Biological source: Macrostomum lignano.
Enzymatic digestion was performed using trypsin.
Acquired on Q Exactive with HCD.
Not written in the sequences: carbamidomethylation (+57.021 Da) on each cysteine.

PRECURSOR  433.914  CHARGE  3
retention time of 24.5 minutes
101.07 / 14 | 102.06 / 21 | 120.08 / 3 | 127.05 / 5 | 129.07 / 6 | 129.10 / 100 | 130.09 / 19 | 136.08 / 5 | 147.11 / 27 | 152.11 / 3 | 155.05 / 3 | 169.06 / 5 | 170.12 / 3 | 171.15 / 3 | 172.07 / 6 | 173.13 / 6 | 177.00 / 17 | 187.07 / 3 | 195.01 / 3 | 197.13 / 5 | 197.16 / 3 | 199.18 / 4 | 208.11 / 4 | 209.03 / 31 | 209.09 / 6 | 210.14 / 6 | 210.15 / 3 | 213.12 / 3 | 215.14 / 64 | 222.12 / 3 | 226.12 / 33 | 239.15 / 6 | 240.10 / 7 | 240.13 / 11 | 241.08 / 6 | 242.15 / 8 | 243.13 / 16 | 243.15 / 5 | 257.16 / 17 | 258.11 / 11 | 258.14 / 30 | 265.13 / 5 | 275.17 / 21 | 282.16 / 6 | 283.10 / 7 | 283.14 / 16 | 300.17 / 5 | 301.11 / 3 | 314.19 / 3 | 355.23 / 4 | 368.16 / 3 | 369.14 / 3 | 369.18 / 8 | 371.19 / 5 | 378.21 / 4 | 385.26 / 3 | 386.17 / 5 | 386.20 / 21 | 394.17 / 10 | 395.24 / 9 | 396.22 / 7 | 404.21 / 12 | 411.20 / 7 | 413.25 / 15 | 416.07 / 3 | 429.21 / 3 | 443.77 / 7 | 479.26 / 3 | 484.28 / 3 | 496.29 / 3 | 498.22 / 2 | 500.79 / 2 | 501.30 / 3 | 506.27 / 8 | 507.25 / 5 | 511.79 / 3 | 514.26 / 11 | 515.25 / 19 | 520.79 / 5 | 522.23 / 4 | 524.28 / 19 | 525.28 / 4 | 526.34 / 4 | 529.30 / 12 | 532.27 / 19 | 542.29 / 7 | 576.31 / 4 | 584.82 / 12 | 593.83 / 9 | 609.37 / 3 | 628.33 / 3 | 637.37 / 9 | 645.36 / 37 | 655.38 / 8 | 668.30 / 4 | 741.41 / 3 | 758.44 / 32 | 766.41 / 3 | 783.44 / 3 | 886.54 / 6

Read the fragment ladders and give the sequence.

The neutral mass of the precursor (m/z 433.914, 3+) is 1298.720 Da.

y-ion series, C-terminus onward, starting at 19.018 (water plus a proton):
y1 147.11: +128.09 = K
y2 275.17: +128.06 = Q
y3 404.21: +129.04 = E
y4 532.27: +128.06 = Q
y5 645.36: +113.09 = L/I
y6 758.44: +113.08 = L/I
y7 886.54: +128.10 = K
Last y ion to whole peptide (MH+): 413.19 = a stretch that the mass alone does not identify

We read the b series from the N-terminus, starting from a proton (1.007):
b2 243.13: +242.12 = possibly E + L/I, or K + N
b(n) 542.29: +299.16 = possibly L/I + W
b(n) 655.38: +113.09 = L/I

Across the two ladders, b 243.13 to the complement of y 886.54: 171.06 = possibly G + N

Result: <gap 242.12><gap 171.06>KLLQEQK, incomplete where a mass is shown. Read L as L or I.

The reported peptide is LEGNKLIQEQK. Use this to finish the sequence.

Gap 242.12 -> LE (242.127)
Gap 171.06 -> GN (171.064)
Total: 1298.719 Da calculated, 1298.720 Da from the precursor.

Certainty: 99%
Fragment annotation: 101.07 imm Q, 102.06 imm E, 129.10 y1-H2O, 130.09 y1-NH3, 147.11 y1, 169.06 internal-EG-H2O, 172.07 internal-GN, 187.07 internal-EG, 215.14 a2, 240.10 internal-QE-H2O, 242.15 internal-IQ, 243.13 b2, 243.15 internal-NK, 257.16 y2-H2O, 258.11 internal-QE, 258.14 y2-NH3, 275.17 y2, 283.10 internal-EGN-H2O, 300.17 internal-GNK, 301.11 internal-EGN, 355.23 internal-LIQ, 368.16 internal-QEQ-H2O, 371.19 internal-IQE, 386.17 internal-QEQ, 386.20 y3-H2O, 396.22 y10+++, 404.21 y3, 413.25 internal-GNKL, 429.21 internal-EGNK, 443.77 y7++, 484.28 internal-LIQE, 500.79 y8++, 501.30 y8++ isotope, 514.26 y4-H2O, 515.25 y4-NH3, 520.79 y9-NH3++, 524.28 b5-H2O, 529.30 y9++, 532.27 y4, 542.29 b5, 584.82 y10-H2O++, 593.83 y10++, 628.33 y5-NH3, 637.37 b6-H2O, 645.36 y5, 655.38 b6, 741.41 y6-NH3, 758.44 y6, 886.54 y7